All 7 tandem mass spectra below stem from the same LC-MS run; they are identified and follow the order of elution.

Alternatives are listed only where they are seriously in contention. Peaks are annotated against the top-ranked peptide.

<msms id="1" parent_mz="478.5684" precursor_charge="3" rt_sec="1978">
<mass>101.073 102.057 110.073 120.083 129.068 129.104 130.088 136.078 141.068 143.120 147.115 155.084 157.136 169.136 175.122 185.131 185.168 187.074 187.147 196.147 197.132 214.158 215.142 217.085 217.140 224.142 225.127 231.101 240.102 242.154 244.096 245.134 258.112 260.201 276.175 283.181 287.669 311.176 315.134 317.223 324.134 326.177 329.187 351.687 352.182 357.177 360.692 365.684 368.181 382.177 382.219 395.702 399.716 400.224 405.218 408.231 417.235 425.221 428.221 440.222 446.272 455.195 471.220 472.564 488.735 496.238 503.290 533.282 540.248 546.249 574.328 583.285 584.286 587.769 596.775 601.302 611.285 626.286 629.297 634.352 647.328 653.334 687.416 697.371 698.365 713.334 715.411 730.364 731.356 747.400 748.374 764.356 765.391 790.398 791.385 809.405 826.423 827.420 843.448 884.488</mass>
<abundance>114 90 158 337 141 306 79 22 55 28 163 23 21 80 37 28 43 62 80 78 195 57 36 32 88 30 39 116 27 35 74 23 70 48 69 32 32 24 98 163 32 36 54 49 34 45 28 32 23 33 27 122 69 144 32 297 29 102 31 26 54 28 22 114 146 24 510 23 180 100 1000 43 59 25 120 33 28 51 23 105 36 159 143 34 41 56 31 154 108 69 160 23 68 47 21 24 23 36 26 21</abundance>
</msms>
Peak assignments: 175.122 -> y1 +R, 425.221 -> y3 +YS, 540.248 -> y4 +D, 653.334 -> y5 +I, 790.398 -> y6 +H, 395.702 -> y6(2+), 488.735 -> y8(2+) +GE, 546.249 -> y9(2+) +D, 596.775 -> y10(2+) +T, 242.154 -> b2 +QL, 587.769 -> y10-18(2+), 224.142 -> b2-18, 225.127 -> b2-17, 326.177 -> b3-17, 440.222 -> b4-18, 626.286 -> b6-18, 382.177 -> b7-18(2+), 496.238 -> b9-18(2+), 101.073 -> a1, 214.158 -> a2, 472.564 -> parent-18(3+), 324.134 -> int GEH, 102.057 -> immonium E, 110.073 -> immonium H, 136.078 -> immonium Y
Assignment: QLTDGEHIDYSR (99%)
From protein: Ribosome biogenesis GTPase A (ylqF, A0A1D2LWK7)
Position in protein: 245-256
Species: Brochothrix thermosphacta

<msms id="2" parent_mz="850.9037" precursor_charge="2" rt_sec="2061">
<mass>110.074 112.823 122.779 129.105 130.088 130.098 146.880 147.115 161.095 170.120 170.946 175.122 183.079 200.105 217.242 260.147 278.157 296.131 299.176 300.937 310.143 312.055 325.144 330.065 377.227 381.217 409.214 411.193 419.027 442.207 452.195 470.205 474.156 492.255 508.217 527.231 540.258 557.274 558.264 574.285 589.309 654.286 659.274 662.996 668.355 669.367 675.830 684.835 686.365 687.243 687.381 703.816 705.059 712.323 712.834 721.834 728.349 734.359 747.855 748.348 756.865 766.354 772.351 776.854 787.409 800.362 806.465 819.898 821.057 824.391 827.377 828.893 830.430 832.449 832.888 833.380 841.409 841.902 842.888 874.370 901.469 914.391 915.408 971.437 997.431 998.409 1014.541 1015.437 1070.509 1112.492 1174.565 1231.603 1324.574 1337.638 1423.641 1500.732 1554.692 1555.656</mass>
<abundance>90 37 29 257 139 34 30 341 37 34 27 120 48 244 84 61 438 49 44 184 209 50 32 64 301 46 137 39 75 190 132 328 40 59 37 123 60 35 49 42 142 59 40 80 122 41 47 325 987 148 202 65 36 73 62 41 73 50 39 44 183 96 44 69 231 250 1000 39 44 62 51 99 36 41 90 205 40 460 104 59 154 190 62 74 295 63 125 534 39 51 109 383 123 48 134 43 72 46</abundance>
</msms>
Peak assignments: 147.115 -> y1 +K, 278.157 -> y2 +M, 377.227 -> y3 +V, 492.255 -> y4 +D, 589.309 -> y5 +P, 686.365 -> y6 +P, 787.409 -> y7 +T, 901.469 -> y8 +N, 1014.541 -> y9 +I, 1174.565 -> y10 +C[Carbamidomethyl], 1231.603 -> y11 +G, 684.835 -> y12(2+) +H, 728.349 -> y13(2+) +S, 756.865 -> y14(2+) +G, 470.205 -> b5, 527.231 -> b6 +G, 914.391 -> b9 +C[Carbamidomethyl]IN, 1015.437 -> b10 +T, 508.217 -> b10(2+), 1112.492 -> b11 +P, 1324.574 -> b13 +PD, 1423.641 -> b14 +V, 712.323 -> b14(2+), 1554.692 -> b15 +M, 129.105 -> y1-18, 130.088 -> y1-17, 260.147 -> y2-18, 668.355 -> y6-18, 675.830 -> y12-18(2+), 747.855 -> y14-18(2+), 748.348 -> y14-17(2+), 452.195 -> b5-18, 997.431 -> b10-18, 998.409 -> b10-17, 654.286 -> b13-17(2+), 703.816 -> b14-17(2+), 161.095 -> a2, 442.207 -> a5, 841.902 -> parent-18(2+), 310.143 -> int PPD, 409.214 -> int PPDV, 411.193 -> int TPPD, 540.258 -> int PPDVM, 110.074 -> immonium H
Assignment: TSGSHGC[Carbamidomethyl]INTPPDVMK (99%)

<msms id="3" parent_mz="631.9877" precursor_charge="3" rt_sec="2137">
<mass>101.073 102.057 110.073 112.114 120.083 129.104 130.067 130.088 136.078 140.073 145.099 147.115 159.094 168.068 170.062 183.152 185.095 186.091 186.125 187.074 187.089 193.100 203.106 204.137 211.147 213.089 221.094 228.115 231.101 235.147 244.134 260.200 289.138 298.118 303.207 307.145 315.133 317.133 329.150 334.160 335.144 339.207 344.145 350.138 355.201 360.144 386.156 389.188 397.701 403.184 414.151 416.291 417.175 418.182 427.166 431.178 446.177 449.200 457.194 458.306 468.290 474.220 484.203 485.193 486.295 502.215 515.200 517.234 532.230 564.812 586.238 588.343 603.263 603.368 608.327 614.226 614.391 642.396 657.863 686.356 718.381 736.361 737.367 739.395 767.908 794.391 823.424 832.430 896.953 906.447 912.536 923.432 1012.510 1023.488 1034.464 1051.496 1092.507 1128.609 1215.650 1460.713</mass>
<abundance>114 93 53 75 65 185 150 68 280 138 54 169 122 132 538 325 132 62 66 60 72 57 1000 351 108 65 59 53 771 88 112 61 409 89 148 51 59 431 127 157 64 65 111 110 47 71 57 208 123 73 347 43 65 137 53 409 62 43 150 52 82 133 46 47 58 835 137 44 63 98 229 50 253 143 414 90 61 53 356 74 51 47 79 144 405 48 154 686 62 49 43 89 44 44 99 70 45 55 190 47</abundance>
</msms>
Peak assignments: 147.115 -> y1 +K, 204.137 -> y2 +G, 303.207 -> y3 +V, 416.291 -> y4 +L, 642.396 -> y6 +PE, 912.536 -> y8 +NR, 1128.609 -> y10 +SE, 564.812 -> y10(2+), 1215.650 -> y11 +S, 608.327 -> y11(2+), 657.863 -> y12(2+) +V, 739.395 -> y13(2+) +Y, 767.908 -> y14(2+) +G, 832.430 -> y15(2+) +E, 896.953 -> y16(2+) +E, 231.101 -> b2 +TE, 360.144 -> b3 +E, 129.104 -> y1-18, 130.088 -> y1-17, 186.125 -> y2-18, 823.424 -> y15-18(2+), 213.089 -> b2-18, 203.106 -> a2, 350.138 -> int EGY, 102.057 -> immonium E, 136.078 -> immonium Y
Assignment: TEEGYVSSENRPELVGK (99%)

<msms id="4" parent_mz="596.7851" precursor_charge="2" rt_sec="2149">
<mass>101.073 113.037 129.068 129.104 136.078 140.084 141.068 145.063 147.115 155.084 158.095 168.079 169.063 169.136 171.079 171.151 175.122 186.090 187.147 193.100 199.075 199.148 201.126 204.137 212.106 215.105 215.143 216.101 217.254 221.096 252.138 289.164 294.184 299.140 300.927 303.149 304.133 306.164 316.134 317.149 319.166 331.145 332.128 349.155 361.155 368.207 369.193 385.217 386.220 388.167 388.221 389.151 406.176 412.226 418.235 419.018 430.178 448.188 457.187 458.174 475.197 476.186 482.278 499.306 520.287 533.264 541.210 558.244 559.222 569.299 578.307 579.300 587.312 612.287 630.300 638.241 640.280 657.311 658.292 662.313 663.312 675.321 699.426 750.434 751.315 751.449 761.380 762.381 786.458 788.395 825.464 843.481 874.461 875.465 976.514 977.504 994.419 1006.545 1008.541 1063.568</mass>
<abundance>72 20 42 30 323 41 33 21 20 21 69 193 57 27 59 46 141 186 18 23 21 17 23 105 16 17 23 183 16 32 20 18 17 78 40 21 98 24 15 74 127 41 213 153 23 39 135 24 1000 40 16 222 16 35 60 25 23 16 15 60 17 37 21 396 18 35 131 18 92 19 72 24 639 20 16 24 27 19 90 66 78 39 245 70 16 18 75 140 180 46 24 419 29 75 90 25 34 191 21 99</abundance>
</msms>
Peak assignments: 175.122 -> y1 +R, 306.164 -> y2 +M, 638.241 -> y5 +C[Carbamidomethyl]GD, 751.315 -> y6 +I, 994.419 -> y8 +NE, 199.148 -> b2 +VV, 158.095 -> y1-17, 171.151 -> a2
Assignment: VVNEIC[Carbamidomethyl]GDMR (90%)
Looks chimeric with: QGYGSTVIPNR (2+, m/z 596.32): 186.090 -> b2, 289.164 -> y2, 349.155 -> b3, 386.220 -> y3, 406.176 -> b4, 499.306 -> y4, 699.426 -> y6, 786.458 -> y7, 843.481 -> y8, 1006.545 -> y9, 1063.568 -> y10

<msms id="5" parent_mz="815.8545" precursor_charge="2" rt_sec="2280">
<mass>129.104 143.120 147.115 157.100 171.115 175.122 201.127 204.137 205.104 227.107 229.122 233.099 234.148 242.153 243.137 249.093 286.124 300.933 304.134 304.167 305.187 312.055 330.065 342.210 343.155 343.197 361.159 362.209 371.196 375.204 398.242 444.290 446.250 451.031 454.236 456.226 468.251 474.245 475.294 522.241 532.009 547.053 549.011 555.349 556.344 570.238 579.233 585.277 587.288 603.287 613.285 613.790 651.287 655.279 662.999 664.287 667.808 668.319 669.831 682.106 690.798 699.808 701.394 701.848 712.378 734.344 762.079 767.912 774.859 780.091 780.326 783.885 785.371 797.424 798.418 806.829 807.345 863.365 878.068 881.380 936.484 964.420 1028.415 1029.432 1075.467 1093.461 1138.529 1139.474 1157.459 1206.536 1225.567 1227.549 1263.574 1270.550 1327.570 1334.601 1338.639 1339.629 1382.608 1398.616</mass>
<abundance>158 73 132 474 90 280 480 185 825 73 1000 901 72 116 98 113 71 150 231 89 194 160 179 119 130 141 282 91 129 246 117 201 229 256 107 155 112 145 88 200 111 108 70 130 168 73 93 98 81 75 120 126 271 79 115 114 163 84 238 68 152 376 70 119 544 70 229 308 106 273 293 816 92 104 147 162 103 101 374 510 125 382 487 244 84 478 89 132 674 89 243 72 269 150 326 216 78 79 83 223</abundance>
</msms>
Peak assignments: 175.122 -> y1 +R, 304.167 -> y2 +E, 375.204 -> y3 +A, 522.241 -> y4 +M[Oxidation], 651.287 -> y5 +E, 780.326 -> y6 +E, 881.380 -> y7 +T, 1028.415 -> y8 +M[Oxidation], 1157.459 -> y9 +E, 579.233 -> y9(2+), 1270.550 -> y10 +L, 1327.570 -> y11 +G, 664.287 -> y11(2+), 1398.616 -> y12 +A, 699.808 -> y12(2+), 233.099 -> b2 +TM, 304.134 -> b3 +A, 361.159 -> b4 +G, 474.245 -> b5 +L, 603.287 -> b6 +E, 587.288 -> y5-64, 863.365 -> y7-18, 964.420 -> y8-64, 1093.461 -> y9-64, 1263.574 -> y11-64, 655.279 -> y11-18(2+), 1334.601 -> y12-64, 667.808 -> y12-64(2+), 690.798 -> y12-18(2+), 286.124 -> b3-18, 585.277 -> b6-18, 205.104 -> a2, 446.250 -> a5, 807.345 -> parent-17(2+), 242.153 -> int AGL, 371.196 -> int AGLE
Assignment: TMAGLEM[Oxidation]TEEM[Oxidation]AER (99%)
From protein: Fe-S cluster assembly ATPase SufC (sufC, A0A291KH10)
Position in protein: 129-142
Species: Brochothrix thermosphacta

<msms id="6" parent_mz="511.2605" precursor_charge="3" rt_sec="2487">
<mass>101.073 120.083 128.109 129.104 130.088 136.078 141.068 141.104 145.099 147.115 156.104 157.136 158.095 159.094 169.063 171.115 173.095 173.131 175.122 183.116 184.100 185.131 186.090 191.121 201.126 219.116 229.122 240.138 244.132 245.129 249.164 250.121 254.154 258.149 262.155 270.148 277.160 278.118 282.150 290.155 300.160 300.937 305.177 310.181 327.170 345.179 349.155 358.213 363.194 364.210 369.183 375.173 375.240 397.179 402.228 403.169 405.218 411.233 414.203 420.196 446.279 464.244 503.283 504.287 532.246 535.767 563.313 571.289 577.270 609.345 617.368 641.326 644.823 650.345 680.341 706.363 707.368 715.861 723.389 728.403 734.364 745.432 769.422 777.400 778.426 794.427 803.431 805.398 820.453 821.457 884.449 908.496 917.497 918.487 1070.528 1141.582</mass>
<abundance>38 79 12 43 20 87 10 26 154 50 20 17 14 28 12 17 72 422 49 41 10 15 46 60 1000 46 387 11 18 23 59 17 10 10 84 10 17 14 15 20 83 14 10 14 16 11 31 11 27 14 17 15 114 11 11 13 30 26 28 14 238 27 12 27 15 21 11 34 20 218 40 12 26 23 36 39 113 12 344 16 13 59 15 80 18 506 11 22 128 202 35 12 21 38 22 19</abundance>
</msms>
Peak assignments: 147.115 -> y1 +K, 310.181 -> y2 +Y, 411.233 -> y3 +T, 641.326 -> y5 +TE, 769.422 -> y6 +K, 884.449 -> y7 +D, 1070.528 -> y8 +W, 535.767 -> y8(2+), 571.289 -> y9(2+) +A, 644.823 -> y10(2+) +F, 680.341 -> y11(2+) +A, 715.861 -> y12(2+) +A, 173.095 -> b2 +TA, 244.132 -> b3 +A, 129.104 -> y1-18, 130.088 -> y1-17, 145.099 -> a2, 120.083 -> immonium F, 136.078 -> immonium Y, 159.094 -> immonium W
Assignment: TAAFAWDKTETYK (90%)
Looks chimeric with: DLANYAISR (2+, m/z 511.77): 175.122 -> y1, 229.122 -> b2, 262.155 -> y2, 300.160 -> b3, 375.240 -> y3, 414.203 -> b4, 446.279 -> y4, 577.270 -> b5, 609.345 -> y5, 723.389 -> y6, 794.427 -> y7

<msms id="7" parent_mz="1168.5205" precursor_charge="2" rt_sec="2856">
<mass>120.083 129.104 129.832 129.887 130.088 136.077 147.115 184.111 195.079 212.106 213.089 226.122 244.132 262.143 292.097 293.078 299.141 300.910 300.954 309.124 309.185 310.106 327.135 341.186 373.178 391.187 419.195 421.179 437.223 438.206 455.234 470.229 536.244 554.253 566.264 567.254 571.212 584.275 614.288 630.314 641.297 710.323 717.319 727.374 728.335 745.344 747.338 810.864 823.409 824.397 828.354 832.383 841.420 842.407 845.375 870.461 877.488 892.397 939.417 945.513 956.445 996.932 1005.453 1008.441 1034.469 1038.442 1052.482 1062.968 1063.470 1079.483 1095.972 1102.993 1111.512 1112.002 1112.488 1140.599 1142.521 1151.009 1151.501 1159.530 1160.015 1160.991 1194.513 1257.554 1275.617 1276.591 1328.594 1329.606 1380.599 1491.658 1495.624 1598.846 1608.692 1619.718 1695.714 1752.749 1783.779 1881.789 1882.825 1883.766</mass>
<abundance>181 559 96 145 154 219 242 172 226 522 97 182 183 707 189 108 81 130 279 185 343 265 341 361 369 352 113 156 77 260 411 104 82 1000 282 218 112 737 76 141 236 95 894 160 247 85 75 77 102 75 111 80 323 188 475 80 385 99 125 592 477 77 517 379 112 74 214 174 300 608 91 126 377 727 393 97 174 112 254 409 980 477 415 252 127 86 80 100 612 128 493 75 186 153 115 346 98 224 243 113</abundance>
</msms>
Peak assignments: 147.115 -> y1 +K, 262.143 -> y2 +D, 391.187 -> y3 +E, 554.253 -> y4 +Y, 717.319 -> y5 +Y, 845.375 -> y6 +Q, 1008.441 -> y7 +Y, 1079.483 -> y8 +A, 1194.513 -> y9 +D, 1380.599 -> y10 +W, 1495.624 -> y11 +D, 1608.692 -> y12 +I, 1752.749 -> y14 +GS, 1881.789 -> y15 +E, 1005.453 -> y16(2+) +K, 1062.968 -> y17(2+) +D, 212.106 -> b2 +NP, 327.135 -> b3 +D, 455.234 -> b4 +K, 584.275 -> b5 +E, 641.297 -> b6 +G, 728.335 -> b7 +S, 841.420 -> b8 +I, 956.445 -> b9 +D, 1142.521 -> b10 +W, 1257.554 -> b11 +D, 1328.594 -> b12 +A, 1491.658 -> b13 +Y, 1619.718 -> b14 +Q, 129.104 -> y1-18, 130.088 -> y1-17, 244.132 -> y2-18, 373.178 -> y3-18, 536.244 -> y4-18, 828.354 -> y6-17, 996.932 -> y16-17(2+), 1102.993 -> y18-17(2+), 195.079 -> b2-17, 309.124 -> b3-18, 310.106 -> b3-17, 437.223 -> b4-18, 438.206 -> b4-17, 566.264 -> b5-18, 567.254 -> b5-17, 710.323 -> b7-18, 823.409 -> b8-18, 824.397 -> b8-17, 939.417 -> b9-17, 184.111 -> a2, 299.141 -> a3, 1160.015 -> parent-17(2+), 213.089 -> int PD, 341.186 -> int PDK, 470.229 -> int PDKE, 571.212 -> int YYED, 614.288 -> int PDKEGS, 136.077 -> immonium Y, 1063.470 -> y17(2+)+i, 1329.606 -> b12+i
Assignment: NPDKEGSIDWDAYQYYEDK (99%)

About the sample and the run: Recorded for this sample: material: bacterial cells; medium: meat simulation medium; time: exponential growth phase. Proteins were subjected to digestion with trypsin. Fragmentation by HCD; spectra measured on Q Exactive HF-X.